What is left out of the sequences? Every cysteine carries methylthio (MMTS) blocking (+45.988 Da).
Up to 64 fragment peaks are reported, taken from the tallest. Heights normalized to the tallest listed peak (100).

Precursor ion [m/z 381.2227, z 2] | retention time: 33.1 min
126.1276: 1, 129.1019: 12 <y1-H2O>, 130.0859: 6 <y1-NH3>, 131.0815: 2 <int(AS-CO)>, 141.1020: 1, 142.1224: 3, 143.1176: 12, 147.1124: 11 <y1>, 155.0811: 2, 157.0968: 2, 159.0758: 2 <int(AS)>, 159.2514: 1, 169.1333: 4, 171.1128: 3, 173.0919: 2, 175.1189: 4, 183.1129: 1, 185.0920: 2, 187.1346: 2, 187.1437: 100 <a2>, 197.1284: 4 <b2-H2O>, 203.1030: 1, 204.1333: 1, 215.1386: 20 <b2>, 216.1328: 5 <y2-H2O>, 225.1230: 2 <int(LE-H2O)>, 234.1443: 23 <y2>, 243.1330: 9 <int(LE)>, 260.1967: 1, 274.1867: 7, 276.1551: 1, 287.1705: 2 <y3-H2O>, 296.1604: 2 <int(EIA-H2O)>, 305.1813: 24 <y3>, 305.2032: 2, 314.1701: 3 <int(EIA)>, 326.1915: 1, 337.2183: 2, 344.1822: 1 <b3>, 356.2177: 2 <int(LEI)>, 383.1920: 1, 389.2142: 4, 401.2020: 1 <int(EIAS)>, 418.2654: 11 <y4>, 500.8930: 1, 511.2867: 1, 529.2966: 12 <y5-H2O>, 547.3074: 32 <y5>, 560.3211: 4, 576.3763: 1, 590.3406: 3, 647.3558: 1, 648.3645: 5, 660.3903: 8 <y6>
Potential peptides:
1. TLEIASK: high
PTMs: none; Calculated monoisotopic mass: 760.4331 Da; Share of listed intensity explained: 79%; Observed mass: 760.431 Da

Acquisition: Taxonomy: Marchantia polymorpha. The digest was prepared with trypsin. Instrument used: Orbitrap Exploris 480. Fragmentation used: HCD.